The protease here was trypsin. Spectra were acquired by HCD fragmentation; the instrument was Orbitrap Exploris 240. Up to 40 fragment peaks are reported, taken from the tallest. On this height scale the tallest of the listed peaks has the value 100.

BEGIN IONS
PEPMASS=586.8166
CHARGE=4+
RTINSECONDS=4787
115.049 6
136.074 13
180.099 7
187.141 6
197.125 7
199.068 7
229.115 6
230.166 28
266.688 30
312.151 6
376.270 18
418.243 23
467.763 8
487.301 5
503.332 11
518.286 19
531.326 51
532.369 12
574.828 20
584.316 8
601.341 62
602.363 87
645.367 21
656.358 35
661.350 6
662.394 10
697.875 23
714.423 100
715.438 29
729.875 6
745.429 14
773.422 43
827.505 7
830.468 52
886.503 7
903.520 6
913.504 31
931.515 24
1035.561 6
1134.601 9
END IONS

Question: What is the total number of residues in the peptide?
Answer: The peptide is 17 residues long.

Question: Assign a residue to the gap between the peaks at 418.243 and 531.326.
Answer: The observed gap, 113.083, agrees with the residue mass of leucine or isoleucine (L/I), 113.084.

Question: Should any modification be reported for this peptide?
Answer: Yes, namely a TMT 6/10/11-plex tag on the N-terminus, oxidation on M8 and a TMT 6/10/11-plex tag on K16.

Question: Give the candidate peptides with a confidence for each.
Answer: [TMT6plex]-STIGGQIM[Oxidation]YLTGMVDK[TMT6plex]R
Probability: 0.99

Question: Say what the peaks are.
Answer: imm(Y) at 136.074 | whole tag at 230.166 | y2^2 at 266.688 | b2 at 418.243 | y6^2 at 467.763 | a3 at 503.332 | y7^2 at 518.286 | b3 at 531.326 | y2 at 532.369 | y8^2 at 574.828 | b5 at 645.367 | y9^2 at 656.358 | y10-CH4SO^2 at 697.875 | y10^2 at 729.875 | a6 at 745.429 | b6 at 773.422 | b7 at 886.503 | y7 at 1035.561

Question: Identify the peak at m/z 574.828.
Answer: The identity of the m/z 574.828 peak is y8^2: the last 8 residues (LTGMVDKR), charge 2+.

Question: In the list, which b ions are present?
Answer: b2, b3, b5, b6 and b7.

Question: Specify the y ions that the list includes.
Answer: y2, y6, y7, y8, y9 and y10.